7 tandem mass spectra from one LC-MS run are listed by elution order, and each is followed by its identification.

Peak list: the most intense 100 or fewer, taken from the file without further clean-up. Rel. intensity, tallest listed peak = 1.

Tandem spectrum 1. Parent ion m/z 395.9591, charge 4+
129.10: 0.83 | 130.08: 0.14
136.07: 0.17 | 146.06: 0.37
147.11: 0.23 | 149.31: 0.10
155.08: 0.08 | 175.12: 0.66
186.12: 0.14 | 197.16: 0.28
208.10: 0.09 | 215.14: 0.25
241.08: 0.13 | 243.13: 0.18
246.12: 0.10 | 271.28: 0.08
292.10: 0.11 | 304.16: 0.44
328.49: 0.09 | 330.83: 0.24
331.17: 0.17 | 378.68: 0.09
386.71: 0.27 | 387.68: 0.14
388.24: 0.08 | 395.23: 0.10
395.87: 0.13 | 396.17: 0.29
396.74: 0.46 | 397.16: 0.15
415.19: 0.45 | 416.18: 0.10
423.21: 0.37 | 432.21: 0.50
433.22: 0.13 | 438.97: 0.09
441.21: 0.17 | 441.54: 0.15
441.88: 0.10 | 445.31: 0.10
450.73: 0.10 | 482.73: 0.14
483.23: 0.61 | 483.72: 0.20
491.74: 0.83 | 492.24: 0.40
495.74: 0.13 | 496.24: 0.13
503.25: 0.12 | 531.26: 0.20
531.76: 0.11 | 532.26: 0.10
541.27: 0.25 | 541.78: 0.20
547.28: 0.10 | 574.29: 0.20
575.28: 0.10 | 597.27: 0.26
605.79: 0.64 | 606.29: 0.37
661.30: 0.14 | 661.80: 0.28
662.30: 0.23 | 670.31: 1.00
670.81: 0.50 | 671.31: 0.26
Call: KIEEVHRDAAQER
Probability: 99%
Other contenders: nothing close
PTMs: none
Monoisotopic mass: 1579.8067 Da
Cleavages seen: 10 of 12
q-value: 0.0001
Fragment matches:
m/z 670.31: y11^2
m/z 491.74: y8^2
m/z 175.12: y1
m/z 605.79: y10^2
m/z 483.23: y8-NH3^2
m/z 432.21: y3
m/z 670.81: y11^2+i
m/z 415.19: y3-NH3
m/z 304.16: y2
m/z 492.24: y8^2+i
m/z 423.21: y7^2
m/z 606.29: y10^2+i
m/z 661.80: y11-NH3^2
m/z 597.27: y10-NH3^2
m/z 541.27: y9^2
m/z 215.14: internal IE-CO
m/z 662.30: y11-NH3^2+i
m/z 531.26: b9-NH3^2
m/z 541.78: y9^2+i
m/z 574.29: y5
m/z 243.13: internal IE
m/z 661.30: y11-H2O^2
m/z 482.73: y8-H2O^2
m/z 433.22: y3+i
m/z 495.74: b8-NH3^2
m/z 496.24: b8-NH3^2+i
m/z 503.25: y4

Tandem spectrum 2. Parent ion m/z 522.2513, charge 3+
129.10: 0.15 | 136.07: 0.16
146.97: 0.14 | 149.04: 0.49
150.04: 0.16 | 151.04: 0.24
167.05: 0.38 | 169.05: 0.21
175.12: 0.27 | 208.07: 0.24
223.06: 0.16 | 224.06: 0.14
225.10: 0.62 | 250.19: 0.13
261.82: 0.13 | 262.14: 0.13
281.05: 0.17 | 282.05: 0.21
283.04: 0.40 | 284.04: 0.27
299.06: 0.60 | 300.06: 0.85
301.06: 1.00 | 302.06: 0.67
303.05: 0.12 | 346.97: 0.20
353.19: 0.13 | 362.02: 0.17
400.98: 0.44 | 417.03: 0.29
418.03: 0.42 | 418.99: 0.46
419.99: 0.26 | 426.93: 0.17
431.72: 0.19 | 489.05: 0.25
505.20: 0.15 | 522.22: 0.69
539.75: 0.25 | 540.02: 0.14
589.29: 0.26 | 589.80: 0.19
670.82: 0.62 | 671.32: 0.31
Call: SHYVTDSVSEERR
Probability: 90%
Other contenders: nothing close
PTMs: none
Monoisotopic mass: 1563.7277 Da
Cleavages seen: 5 of 12
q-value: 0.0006
Fragment matches:
m/z 225.10: b2
m/z 670.82: y11^2
m/z 671.32: y11^2+i
m/z 175.12: y1
m/z 589.29: y10^2
m/z 539.75: y9^2
m/z 431.72: y7^2
m/z 136.07: Imm-Y

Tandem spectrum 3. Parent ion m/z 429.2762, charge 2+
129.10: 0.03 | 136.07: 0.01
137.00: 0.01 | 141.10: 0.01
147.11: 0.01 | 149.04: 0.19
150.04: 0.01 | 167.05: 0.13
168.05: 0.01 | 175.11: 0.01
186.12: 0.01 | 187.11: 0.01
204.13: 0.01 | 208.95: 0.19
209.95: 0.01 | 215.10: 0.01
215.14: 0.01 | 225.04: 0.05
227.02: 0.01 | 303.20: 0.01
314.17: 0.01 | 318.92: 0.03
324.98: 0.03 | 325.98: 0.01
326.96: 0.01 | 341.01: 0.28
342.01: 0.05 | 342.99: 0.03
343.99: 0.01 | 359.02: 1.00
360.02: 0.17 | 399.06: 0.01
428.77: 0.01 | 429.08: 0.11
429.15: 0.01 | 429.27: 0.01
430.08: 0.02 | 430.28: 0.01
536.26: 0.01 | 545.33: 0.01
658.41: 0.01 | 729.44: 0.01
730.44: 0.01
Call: KALEIVGK
Probability: 90%
Other contenders: nothing close
PTMs: none
Monoisotopic mass: 856.5382 Da
Cleavages seen: 6 of 7
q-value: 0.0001
Fragment matches:
m/z 129.10: y1-H2O
m/z 204.13: y2
m/z 729.44: y7
m/z 147.11: y1
m/z 187.11: y2-NH3
m/z 303.20: y3
m/z 658.41: y6
m/z 730.44: y7+i
m/z 545.33: y5

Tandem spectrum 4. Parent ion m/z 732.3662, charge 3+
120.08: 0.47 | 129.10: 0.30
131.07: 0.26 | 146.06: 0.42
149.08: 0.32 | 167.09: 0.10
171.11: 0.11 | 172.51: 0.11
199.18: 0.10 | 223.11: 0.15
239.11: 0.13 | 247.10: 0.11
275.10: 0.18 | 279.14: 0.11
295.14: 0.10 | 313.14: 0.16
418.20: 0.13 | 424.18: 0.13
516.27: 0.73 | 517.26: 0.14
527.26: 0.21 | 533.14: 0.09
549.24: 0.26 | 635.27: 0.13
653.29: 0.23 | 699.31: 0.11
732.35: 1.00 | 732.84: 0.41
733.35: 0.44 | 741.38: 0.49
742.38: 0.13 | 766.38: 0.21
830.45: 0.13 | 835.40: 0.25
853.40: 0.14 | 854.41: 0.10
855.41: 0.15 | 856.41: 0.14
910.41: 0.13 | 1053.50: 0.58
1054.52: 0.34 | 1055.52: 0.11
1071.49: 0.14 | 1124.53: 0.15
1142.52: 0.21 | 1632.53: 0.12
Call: THGQTQISFAAPTNPQPSQGK
Probability: 90%
Other contenders: nothing close
PTMs: none
Monoisotopic mass: 2194.0767 Da
Cleavages seen: 10 of 20
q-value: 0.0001
Fragment matches:
m/z 516.27: y5
m/z 1053.50: b10-H2O
m/z 741.38: y7
m/z 120.08: Imm-F
m/z 129.10: y1-H2O
m/z 835.40: b8-H2O
m/z 653.29: b6
m/z 1142.52: b11
m/z 527.26: y10^2
m/z 766.38: b7
m/z 313.14: internal PTN
m/z 855.41: y8
m/z 1124.53: b11-H2O
m/z 856.41: y8+i
m/z 853.40: b8
m/z 1071.49: b10
m/z 424.18: b4
m/z 418.20: b8-H2O^2
m/z 239.11: b2
m/z 635.27: b6-H2O
m/z 295.14: internal PTN-H2O
m/z 854.41: b8+i

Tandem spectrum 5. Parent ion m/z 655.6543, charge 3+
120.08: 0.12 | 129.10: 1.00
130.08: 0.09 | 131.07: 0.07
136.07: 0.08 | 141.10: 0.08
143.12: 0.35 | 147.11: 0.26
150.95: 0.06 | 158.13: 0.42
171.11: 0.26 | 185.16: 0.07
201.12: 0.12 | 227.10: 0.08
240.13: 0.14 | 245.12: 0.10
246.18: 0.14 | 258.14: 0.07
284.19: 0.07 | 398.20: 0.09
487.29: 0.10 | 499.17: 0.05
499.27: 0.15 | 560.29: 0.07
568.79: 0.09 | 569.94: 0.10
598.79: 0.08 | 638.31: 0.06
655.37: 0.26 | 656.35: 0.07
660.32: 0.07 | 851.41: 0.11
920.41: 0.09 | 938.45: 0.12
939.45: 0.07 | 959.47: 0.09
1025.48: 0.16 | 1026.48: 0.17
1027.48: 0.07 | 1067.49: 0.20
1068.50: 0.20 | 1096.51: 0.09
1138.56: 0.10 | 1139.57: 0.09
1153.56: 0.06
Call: KEPFFYGHDNQDQLVK
Probability: 90%
Other contenders: nothing close
PTMs: none
Monoisotopic mass: 1963.9428 Da
Cleavages seen: 4 of 15
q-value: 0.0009
Fragment matches:
m/z 129.10: y1-H2O
m/z 147.11: y1
m/z 246.18: y2
m/z 240.13: b2-H2O
m/z 120.08: Imm-F
m/z 959.47: y8
m/z 130.08: y1-NH3
m/z 136.07: Imm-Y
m/z 258.14: b2
Probable second peptide in the scan: AVLSSSGFQADVK, charge 2, m/z 654.84; its peaks: b2 171.11, b3 284.19, y8 851.41, y9 938.45, y10 1025.48, y11 1138.56

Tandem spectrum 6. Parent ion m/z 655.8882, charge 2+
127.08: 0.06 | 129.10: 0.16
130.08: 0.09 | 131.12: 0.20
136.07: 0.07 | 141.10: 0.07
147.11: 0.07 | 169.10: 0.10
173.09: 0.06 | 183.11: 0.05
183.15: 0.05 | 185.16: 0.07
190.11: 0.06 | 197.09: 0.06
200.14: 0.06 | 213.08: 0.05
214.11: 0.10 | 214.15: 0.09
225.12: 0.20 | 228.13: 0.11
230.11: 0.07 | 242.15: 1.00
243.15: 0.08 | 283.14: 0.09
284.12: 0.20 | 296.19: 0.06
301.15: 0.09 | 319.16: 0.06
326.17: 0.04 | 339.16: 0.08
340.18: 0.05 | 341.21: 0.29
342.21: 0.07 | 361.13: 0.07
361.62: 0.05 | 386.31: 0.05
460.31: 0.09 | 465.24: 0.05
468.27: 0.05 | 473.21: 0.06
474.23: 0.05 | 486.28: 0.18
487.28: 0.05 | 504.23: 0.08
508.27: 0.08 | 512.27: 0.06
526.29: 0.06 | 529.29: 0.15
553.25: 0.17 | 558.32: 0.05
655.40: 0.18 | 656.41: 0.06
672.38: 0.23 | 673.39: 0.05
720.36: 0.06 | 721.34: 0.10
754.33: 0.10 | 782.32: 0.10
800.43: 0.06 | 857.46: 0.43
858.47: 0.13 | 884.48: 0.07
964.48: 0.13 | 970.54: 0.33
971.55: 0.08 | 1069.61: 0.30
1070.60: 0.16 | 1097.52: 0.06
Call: IQVLGGAPDLTVK
Probability: 99%
Other contenders: nothing close
PTMs: none
Monoisotopic mass: 1309.7606 Da
Cleavages seen: 6 of 12
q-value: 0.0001
Fragment matches:
m/z 242.15: b2
m/z 857.46: y9
m/z 970.54: y10
m/z 1069.61: y11
m/z 341.21: b3
m/z 672.38: y6
m/z 284.12: internal APD
m/z 225.12: b2-NH3
m/z 129.10: y1-H2O
m/z 858.47: y9+i
m/z 228.13: internal QV
m/z 169.10: internal AP
m/z 460.31: y4
m/z 214.15: a2
m/z 283.14: internal GGAP
m/z 130.08: y1-NH3
m/z 971.55: y10+i
m/z 243.15: b2+i
m/z 342.21: b3+i
m/z 147.11: y1
m/z 141.10: internal AP-CO
m/z 200.14: internal QV-CO
m/z 213.08: internal PD
m/z 326.17: internal PDL

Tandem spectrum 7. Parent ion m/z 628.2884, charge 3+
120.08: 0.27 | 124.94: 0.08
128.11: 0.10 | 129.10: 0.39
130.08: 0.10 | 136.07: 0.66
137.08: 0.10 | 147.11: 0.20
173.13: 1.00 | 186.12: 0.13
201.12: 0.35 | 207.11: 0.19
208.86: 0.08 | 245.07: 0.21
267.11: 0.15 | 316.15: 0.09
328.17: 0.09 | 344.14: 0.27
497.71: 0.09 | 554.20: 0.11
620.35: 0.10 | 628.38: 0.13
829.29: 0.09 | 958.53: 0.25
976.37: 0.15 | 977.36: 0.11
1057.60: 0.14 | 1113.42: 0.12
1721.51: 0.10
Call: TVDEVILHFGSMC[Carbamidomethyl]C[Carbamidomethyl]SK
Probability: 90%
Other contenders: nothing close
PTMs: carbamidomethylation on C13 and carbamidomethylation on C14
Monoisotopic mass: 1881.8423 Da
Cleavages seen: 6 of 15
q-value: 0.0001
Fragment matches:
m/z 173.13: a2
m/z 129.10: y1-H2O
m/z 201.12: b2
m/z 120.08: Imm-F
m/z 344.14: internal VDE
m/z 245.07: internal DE
m/z 147.11: y1
m/z 1113.42: y9
m/z 554.20: y4
m/z 130.08: y1-NH3
m/z 829.29: y7
m/z 316.15: b3

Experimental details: Sampled organism(s): Arabidopsis thaliana. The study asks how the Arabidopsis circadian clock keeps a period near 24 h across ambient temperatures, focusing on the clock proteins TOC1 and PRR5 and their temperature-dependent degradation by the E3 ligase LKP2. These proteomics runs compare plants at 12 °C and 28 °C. Protein digestion was performed with trypsin. Instrument and fragmentation method: Orbitrap Exploris 480, HCD.